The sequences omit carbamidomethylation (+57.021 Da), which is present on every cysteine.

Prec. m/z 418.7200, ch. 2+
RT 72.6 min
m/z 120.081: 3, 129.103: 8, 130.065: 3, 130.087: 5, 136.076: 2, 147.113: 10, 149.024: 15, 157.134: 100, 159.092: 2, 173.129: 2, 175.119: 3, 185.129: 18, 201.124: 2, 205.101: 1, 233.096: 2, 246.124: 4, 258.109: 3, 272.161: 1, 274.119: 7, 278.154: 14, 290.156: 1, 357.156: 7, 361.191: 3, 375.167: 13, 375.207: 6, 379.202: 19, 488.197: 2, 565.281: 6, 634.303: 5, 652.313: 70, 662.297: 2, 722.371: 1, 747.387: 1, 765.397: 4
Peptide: AISWTMK [99%]
Modifications: none
Theoretical neutral mass: 835.4262 Da
Mass error: -0.9 ppm
Explained intensity: 88%
Stretches of unproven order: none
Fragment matches: 147.113 y1 | 278.154 y2 | 379.202 y3 | 565.281 y4 | 652.313 y5 | 765.397 y6 | 185.129 b2 | 272.161 b3 | 129.103 y1-18 | 130.087 y1-17 | 361.191 y3-18 | 634.303 y5-18 | 747.387 y6-18 | 157.134 a2 | 173.129 int. IS-28 | 201.124 int. IS | 205.101 int. TM-28 | 233.096 int. TM | 246.124 int. SW-28 | 274.119 int. SW | 357.156 int. SWT-18 | 375.167 int. SWT | 159.092 W immonium

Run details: The sample derives from Homo sapiens. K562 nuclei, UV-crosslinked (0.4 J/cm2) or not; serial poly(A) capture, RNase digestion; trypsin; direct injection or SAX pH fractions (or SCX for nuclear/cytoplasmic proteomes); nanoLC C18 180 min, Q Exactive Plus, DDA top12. Experimental condition: strain: K562; material: cytoplasmic fraction; extract: total protein; method: nanoLC-MS/MS Q Exactive Plus, data-dependent. Digestion enzyme: trypsin. Spectra were acquired by HCD fragmentation.